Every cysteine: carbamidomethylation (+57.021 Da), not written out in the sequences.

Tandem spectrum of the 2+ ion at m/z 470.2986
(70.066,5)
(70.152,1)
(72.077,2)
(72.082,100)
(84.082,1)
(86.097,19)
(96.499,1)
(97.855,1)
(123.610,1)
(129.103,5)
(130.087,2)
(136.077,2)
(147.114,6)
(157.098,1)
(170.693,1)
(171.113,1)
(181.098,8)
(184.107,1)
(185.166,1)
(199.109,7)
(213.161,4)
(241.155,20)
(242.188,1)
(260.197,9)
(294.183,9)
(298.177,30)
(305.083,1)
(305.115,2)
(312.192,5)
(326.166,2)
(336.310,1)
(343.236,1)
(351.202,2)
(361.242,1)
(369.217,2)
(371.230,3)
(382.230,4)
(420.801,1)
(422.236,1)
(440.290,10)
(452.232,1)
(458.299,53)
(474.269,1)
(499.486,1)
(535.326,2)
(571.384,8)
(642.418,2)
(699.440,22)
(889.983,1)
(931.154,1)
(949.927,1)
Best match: (fo)-IVGAIPTIK
Estimated confidence: good, 90%
Chemical formula: C44H78N10O12
Precursor error: +2.7 ppm
Explained intensity: 90%
Bond coverage: 7 of 8
Species: Sordaria macrospora
Neutral mass: 938.583 Da
Fragment assignments:
  70.066 imm(P)
  72.082 imm(V)
  84.082 imm(K-NH3)
  86.097 imm(L/I)
  129.103 y1-H2O+
  130.087 y1-NH3+
  147.114 y1+
  157.098 internal VG
  171.113 internal PT-CO
  181.098 internal PT-H2O
  199.109 internal PT
  213.161 a2+
  241.155 b2+
  242.188 y2-H2O+
  260.197 y2+
  294.183 internal IPT-H2O
  298.177 b3+
  312.192 internal IPT
  343.236 y3-H2O+
  351.202 b4-H2O+
  361.242 y3+
  369.217 b4+
  440.290 y4-H2O+
  458.299 y4+
  571.384 y5+
  642.418 y6+
  699.440 y7+

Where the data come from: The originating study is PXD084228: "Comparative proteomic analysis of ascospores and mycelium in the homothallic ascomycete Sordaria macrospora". The material is from Sordaria macrospora. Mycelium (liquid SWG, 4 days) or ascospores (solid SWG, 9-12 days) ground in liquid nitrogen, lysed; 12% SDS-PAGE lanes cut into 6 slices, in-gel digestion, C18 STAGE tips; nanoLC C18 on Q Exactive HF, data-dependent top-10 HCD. Digestion enzyme: trypsin. Instrument used: Q Exactive HF. Fragmentation used: HCD.